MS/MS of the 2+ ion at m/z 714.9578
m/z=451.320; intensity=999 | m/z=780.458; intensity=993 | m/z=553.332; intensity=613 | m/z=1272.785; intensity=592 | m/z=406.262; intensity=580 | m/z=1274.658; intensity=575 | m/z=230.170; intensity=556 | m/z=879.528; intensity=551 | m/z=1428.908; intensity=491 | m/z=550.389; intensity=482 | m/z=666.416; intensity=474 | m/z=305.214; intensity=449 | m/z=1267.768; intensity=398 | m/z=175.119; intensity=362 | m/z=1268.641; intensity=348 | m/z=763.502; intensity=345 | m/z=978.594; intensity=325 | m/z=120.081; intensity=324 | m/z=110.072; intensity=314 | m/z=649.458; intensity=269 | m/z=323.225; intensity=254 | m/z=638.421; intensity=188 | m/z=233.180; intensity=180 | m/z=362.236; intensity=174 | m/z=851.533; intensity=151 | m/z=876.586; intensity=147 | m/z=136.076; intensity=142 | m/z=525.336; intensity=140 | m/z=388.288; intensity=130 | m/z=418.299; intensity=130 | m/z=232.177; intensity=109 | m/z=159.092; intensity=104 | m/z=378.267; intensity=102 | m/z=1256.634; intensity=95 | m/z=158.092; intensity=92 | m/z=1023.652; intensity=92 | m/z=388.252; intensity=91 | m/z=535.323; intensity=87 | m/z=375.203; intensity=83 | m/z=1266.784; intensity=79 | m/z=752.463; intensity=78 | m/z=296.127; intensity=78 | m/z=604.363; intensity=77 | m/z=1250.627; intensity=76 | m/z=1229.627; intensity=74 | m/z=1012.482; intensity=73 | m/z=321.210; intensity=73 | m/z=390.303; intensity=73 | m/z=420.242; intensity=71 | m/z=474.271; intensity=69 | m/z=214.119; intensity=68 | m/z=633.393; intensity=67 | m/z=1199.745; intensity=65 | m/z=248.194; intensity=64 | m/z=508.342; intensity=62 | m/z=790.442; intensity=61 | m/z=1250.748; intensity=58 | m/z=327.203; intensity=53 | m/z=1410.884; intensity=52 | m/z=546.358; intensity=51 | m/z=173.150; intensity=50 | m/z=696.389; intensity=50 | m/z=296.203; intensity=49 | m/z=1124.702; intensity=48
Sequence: (+304.21)-TFINVVK(+304.21)
Est. probability: 99%
Modified residues: a TMTpro tag on the N-terminus and a TMTpro tag on K7 | Formula: C55[13C]14H115N11[15N]4O16 | Precursor mass error: +0.9 ppm | Matched intensity: 58% | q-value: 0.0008 | From protein: Mitochondrial ornithine transporter 1 (SLC25A15, Q9Y619) | Position in protein: 252-258 | Taxon: Homo sapiens
Peaks accounted for: 120.08 = immonium F, 214.12 = int. NV, 305.21 = intact tag, 327.20 = int. INV, 375.20 = int. FIN, 378.27 = a1, 406.26 = b1, 451.32 = y1, 474.27 = int. FINV, 525.34 = a2, 535.32 = b2-H2O, 550.39 = y2, 553.33 = b2, 638.42 = a3, 649.46 = y3, 666.42 = b3, 752.46 = a4, 763.50 = y4, 780.46 = b4, 851.53 = a5, 876.59 = y5, 879.53 = b5, 978.59 = b6, 1023.65 = y6, 1428.91 = parent

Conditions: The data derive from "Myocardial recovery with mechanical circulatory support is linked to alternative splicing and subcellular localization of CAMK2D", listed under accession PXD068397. Sample: Homo sapiens. Digested with trypsin. Measured on Q Exactive HF-X. Note that fragments of known charge are reported as if singly charged.